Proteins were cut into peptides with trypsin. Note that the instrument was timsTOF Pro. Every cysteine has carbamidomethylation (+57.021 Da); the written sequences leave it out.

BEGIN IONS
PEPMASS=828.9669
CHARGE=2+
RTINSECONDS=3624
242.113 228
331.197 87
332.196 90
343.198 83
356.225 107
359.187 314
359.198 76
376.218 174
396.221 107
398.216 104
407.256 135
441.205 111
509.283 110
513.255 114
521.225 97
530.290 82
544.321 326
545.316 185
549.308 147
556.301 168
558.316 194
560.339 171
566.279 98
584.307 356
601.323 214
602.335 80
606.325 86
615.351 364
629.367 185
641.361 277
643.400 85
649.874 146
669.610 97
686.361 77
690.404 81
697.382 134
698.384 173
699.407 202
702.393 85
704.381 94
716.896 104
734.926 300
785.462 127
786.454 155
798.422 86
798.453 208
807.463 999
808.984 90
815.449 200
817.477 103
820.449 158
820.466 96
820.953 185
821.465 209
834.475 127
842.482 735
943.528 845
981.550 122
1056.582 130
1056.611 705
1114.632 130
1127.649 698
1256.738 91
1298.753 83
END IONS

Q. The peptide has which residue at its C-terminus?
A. The residue is lysine (K).

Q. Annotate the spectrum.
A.
- 943.53: y9
- 842.48: y8
- 1056.61: y10
- 1127.65: y11
- 615.35: y5
- 584.31: b6-NH3
- 544.32: y4
- 734.93: y14^2+
- 641.36: y12-NH3^2+
- 242.11: b3-H2O
- 601.32: b6
- 699.41: y13^2+
- 815.45: b8
- 649.87: y12^2+
- 407.26: y3
- 697.38: b7-NH3
- 785.46: y7
- 513.26: b5-NH3
- 356.23: int K[+43.0058]AL
- 398.22: int HLF
- 820.47: precursor-NH3^2+
- 331.20: a4
- 798.42: b8-NH3
- 343.20: int ALTG
- 1298.75: y12
- 530.29: b5
- 690.40: y13-H2O^2+
- 359.20: b4

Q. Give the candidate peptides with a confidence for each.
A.
1) STAVK[+43.0058]ALTGGIAHLFK (90%)

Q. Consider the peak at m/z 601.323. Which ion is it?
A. It is b6 at m/z 601.323: the first 6 residues (STAVKA), charge 1+.

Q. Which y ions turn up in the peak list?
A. y3, y4, y5, y7, y8, y9, y10, y11, y12, y13 and y14.

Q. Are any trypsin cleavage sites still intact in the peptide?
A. Count: 0.

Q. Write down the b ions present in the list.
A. b4, b5, b6 and b8.